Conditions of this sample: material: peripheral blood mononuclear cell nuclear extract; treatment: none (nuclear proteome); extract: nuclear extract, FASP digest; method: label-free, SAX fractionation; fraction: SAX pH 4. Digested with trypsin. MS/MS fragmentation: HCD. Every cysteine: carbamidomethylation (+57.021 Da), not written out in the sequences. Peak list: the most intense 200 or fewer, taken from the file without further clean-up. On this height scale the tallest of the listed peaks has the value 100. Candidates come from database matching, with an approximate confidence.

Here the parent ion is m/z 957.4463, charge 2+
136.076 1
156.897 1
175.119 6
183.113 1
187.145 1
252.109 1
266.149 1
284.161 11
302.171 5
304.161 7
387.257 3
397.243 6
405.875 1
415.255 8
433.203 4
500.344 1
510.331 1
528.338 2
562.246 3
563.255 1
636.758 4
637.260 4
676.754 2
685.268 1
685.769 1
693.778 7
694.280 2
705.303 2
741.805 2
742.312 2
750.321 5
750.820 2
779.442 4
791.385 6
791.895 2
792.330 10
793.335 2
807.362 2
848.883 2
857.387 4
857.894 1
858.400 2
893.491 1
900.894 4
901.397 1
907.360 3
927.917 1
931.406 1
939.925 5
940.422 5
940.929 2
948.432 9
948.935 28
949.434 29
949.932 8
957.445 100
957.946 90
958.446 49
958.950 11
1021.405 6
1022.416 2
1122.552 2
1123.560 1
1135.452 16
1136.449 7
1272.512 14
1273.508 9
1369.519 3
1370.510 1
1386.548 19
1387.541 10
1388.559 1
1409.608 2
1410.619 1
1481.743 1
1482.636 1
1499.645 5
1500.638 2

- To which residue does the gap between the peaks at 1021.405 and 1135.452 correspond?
  Observed 114.047, residue mass 114.043, matched to asparagine (N).

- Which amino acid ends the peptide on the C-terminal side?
  R, that is, arginine.

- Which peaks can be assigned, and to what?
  [(175.119, "y1"), (183.113, "b2-H2O"), (252.109, "int(NH)"), (284.161, "b3-H2O"), (302.171, "b3"), (304.161, "y2"), (387.257, "a4"), (397.243, "b4-H2O"), (415.255, "b4"), (433.203, "y3"), (500.344, "a5"), (510.331, "b5-H2O"), (528.338, "b5"), (562.246, "y4"), (636.758, "y10 2+"), (637.260, "y10 2+ isotope"), (685.268, "y11-NH3 2+"), (685.769, "y11-NH3 2+ isotope"), (693.778, "y11 2+"), (694.280, "y11 2+ isotope"), (741.805, "y12-NH3 2+"), (742.312, "y12-NH3 2+ isotope"), (750.321, "y12 2+"), (750.820, "y12 2+ isotope"), (779.442, "b7"), (792.330, "y6"), (793.335, "y6 isotope"), (857.387, "y14 2+"), (857.894, "y14 2+ isotope"), (858.400, "y14 2+ 2nd isotope"), (900.894, "y15 2+"), (901.397, "y15 2+ isotope"), (907.360, "y7"), (948.432, "prec-H2O 2+"), (948.935, "prec-NH3 2+"), (949.434, "prec-NH3 2+ isotope"), (949.932, "prec-NH3 2+ 2nd isotope"), (957.445, "prec 2+"), (957.946, "prec 2+ isotope"), (958.446, "prec 2+ 2nd isotope"), (958.950, "prec 2+ 3rd isotope"), (1021.405, "y8"), (1022.416, "y8 isotope"), (1122.552, "b10"), (1123.560, "b10 isotope"), (1135.452, "y9"), (1136.449, "y9 isotope"), (1272.512, "y10"), (1273.508, "y10 isotope"), (1369.519, "y11-NH3"), (1386.548, "y11"), (1387.541, "y11 isotope"), (1499.645, "y12"), (1500.638, "y12 isotope")]

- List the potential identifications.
  1. LSTLLNHNNDTEEEER (prob. 99%)

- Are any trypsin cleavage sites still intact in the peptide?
  No missed sites.

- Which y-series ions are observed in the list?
  y1, y2, y3, y4, y6, y7, y8, y9, y10, y11, y12, y14 and y15.